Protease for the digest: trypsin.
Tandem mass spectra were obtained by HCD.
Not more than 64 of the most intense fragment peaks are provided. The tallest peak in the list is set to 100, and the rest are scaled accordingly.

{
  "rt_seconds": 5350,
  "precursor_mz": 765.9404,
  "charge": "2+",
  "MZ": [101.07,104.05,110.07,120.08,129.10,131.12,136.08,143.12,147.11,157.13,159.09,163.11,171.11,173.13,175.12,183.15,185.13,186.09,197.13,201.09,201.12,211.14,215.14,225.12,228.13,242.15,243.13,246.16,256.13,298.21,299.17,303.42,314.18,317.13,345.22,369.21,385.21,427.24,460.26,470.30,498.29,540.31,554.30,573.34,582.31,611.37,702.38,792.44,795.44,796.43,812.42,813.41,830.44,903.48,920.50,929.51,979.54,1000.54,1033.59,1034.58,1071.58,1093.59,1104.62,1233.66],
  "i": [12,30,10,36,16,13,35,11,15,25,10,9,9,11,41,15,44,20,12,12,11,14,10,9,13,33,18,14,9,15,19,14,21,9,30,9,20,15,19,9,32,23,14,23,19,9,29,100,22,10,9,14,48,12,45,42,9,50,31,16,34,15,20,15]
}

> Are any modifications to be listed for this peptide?
Modifications to report: none.

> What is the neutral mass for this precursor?
1529.866 Da, found by subtracting 1.00728 from the m/z and multiplying the difference by 2.

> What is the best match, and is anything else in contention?
ALIEAIQPLPFYR (near certain, 99%)

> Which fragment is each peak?
* 101.07 = imm(Q)
* 120.08 = imm(F)
* 136.08 = imm(Y)
* 157.13 = a2
* 175.12 = y1
* 185.13 = b2
* 298.21 = b3
* 470.30 = a5
* 498.29 = b5
* 582.31 = y4
* 792.44 = y6
* 903.48 = y7-NH3
* 920.50 = y7
* 1033.59 = y8
* 1104.62 = y9
* 1233.66 = y10

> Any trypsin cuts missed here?
None present.

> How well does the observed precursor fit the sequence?
Theoretical m/z = 765.9376, thus error = +3.7 ppm.

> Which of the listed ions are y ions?
y1, y4, y6, y7, y8, y9 and y10.

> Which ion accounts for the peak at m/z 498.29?
The ion observed at m/z 498.29 is b5. It represents the first 5 residues (ALIEA), charge 1+.